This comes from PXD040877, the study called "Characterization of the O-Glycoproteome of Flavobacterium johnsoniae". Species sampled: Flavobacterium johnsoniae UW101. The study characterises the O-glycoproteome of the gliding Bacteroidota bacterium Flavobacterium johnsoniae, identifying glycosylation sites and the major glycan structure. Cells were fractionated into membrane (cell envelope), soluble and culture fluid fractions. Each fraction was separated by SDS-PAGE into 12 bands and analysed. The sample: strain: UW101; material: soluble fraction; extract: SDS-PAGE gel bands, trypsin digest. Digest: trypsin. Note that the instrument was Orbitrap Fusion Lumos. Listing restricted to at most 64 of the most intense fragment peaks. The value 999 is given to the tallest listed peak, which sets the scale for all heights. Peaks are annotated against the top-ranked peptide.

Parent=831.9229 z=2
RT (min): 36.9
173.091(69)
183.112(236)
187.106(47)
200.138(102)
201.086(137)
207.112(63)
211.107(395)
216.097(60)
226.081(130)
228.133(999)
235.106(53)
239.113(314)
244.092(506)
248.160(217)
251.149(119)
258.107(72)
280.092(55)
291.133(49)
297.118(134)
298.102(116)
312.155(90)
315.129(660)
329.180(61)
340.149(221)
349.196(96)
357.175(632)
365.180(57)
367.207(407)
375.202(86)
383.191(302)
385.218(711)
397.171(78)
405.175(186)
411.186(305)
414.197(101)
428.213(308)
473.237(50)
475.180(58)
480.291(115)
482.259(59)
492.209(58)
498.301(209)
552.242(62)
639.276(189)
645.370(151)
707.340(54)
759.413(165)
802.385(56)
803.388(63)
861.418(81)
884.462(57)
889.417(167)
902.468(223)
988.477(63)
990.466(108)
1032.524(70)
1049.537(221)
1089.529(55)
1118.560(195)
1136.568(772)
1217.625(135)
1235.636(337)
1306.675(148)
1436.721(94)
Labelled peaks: 248.160 y2+ +TK; 385.218 y3+ +H; 498.301 y4+ +L; 645.370 y5+ +F; 759.413 y6+ +N; 902.468 y7+ +E(+14.02); 1049.537 y8+ +F; 1136.568 y9+ +S; 1235.636 y10+ +V; 1306.675 y11+ +A; 228.133 b2+ +LN; 357.175 b3+ +E; 428.213 b4+ +A; 367.207 y3-H2O+; 480.291 y4-H2O+; 884.462 y7-H2O+; 1118.560 y9-H2O+; 1217.625 y10-H2O+; 211.107 b2-NH3+; 340.149 b3-NH3+; 411.186 b4-NH3+; 200.138 a2+; 329.180 a3+; 173.091 internal EA-CO; 187.106 internal VS; 201.086 internal EA; 207.112 internal SF-CO; 216.097 internal NE-CO; 226.081 internal NE-H2O; 235.106 internal SF; 239.113 internal HT; 244.092 internal NE; 251.149 internal LH; 258.107 internal E(+14.02)N; 291.133 internal FE(+14.02); 297.118 internal NEA-H2O; 315.129 internal NEA; 375.202 internal NFL; 405.175 internal FE(+14.02)N; 414.197 internal NEAV; 492.209 internal SFE(+14.02)N; 552.242 internal FE(+14.02)NF
Best hit: LNEAVSFE(+14.02)NFLHTK 0.90
Calculated mass: 1661.8413 Da
Precursor mass error: -6.1 ppm
Explained intensity: 82%
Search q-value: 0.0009
Species: Flavobacterium johnsoniae
Measured neutral mass: 1661.831 Da
Order taken from the database: L1-N2, T13-K14